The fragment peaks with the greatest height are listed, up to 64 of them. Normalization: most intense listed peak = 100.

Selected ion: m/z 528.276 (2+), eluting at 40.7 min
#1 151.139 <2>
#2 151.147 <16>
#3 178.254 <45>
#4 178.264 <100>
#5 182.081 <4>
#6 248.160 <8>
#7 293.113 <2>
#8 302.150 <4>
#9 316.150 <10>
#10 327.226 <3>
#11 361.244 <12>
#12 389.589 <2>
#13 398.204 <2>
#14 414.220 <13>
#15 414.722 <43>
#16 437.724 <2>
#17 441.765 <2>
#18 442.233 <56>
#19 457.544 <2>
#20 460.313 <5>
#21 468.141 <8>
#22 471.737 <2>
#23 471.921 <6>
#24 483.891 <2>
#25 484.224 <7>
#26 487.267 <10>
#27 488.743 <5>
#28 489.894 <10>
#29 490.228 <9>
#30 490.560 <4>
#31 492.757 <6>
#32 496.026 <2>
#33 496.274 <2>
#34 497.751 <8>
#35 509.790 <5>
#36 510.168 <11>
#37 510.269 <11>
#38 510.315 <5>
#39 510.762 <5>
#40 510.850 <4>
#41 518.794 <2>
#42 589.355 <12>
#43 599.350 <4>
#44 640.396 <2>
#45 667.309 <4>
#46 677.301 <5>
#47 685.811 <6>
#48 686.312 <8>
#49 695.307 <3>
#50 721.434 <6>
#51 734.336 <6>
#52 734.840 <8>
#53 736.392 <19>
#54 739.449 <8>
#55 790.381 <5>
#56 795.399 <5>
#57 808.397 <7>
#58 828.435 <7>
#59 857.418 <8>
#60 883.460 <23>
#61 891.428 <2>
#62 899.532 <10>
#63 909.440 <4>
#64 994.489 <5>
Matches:
* ATFM[Oxidation]EVLTK (confidence 99%)
Elemental formula: C47H78N10O15S; Calculated mass: 1054.5369 Da; Bonds covered: 8 of 8; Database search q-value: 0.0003; From protein: Neurofibromin (NF1, P21359); Measured neutral mass: 1054.537 Da; Order not fixed by the main ion series: none
Peak assignments:
mz,ion
248.160,y2
302.150,b3-H2O
361.244,y3
442.233,y7++
460.313,y4
492.757,y8++
496.274,prec-CH4SO++
589.355,y5
667.309,a6
677.301,b6-H2O
695.307,b6
736.392,y6
790.381,b7-H2O
808.397,b7
883.460,y7
891.428,b8-H2O
909.440,b8

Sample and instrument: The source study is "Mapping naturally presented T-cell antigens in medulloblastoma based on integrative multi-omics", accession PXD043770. The sample derives from Homo sapiens. Conditions of this sample: material: brain tumor tissue; clinical group: medulloblastoma; extract: HLA class I immunoprecipitation (W6/32). No protease was used to prepare these peptides. Instrument: Orbitrap Fusion Lumos, CID.